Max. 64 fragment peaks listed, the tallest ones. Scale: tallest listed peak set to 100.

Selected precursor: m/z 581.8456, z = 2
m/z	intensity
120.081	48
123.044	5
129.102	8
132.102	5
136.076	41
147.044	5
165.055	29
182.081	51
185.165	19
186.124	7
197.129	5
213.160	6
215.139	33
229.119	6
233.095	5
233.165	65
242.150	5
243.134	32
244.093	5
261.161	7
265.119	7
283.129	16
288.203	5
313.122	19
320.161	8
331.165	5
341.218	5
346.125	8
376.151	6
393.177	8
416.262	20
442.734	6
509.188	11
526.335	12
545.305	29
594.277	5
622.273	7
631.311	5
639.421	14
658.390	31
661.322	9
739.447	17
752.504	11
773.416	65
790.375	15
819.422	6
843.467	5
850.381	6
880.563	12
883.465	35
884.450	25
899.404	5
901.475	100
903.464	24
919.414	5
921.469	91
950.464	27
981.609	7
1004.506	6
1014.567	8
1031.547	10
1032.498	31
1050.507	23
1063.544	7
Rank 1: GKINILLQTY [very strong, 99%]
Modified residues: none; Molecular formula: C54H91N13O15; Monoisotopic mass: 1161.6758 Da; Precursor mass error: +0.8 ppm; Matched intensity: 16%; Cleavages seen: 6 of 9; Organism: Homo sapiens; Neutral mass: 1161.677 Da; Order taken from the database: G1-K2, I3-I5
Marked peaks: 182.081 [y1], 283.129 [y2], 186.124 [b2], 526.335 [b5], 639.421 [b6], 752.504 [b7], 880.563 [b8], 981.609 [b9], 265.119 [y2-H2O], 393.177 [y3-H2O], 136.076 [Imm-Y]
Likely also present: FLQDLEQRL/2 at m/z 581.32, with 132.102 [y1], 261.161 [b2], 288.203 [y2], 416.262 [y3], 545.305 [y4], 658.390 [y5], 773.416 [y6], 901.475 [y7]

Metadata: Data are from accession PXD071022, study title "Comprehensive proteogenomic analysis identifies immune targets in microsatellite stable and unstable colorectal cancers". The sample was prepared from Homo sapiens. Experimental condition: material: primary tumor tissue (colon); clinical group: colorectal adenocarcinoma; extract: HLA class I peptides (W6/32 immunoprecipitation). These peptides were analyzed without prior protease digestion. Acquisition was done on Orbitrap Ascend.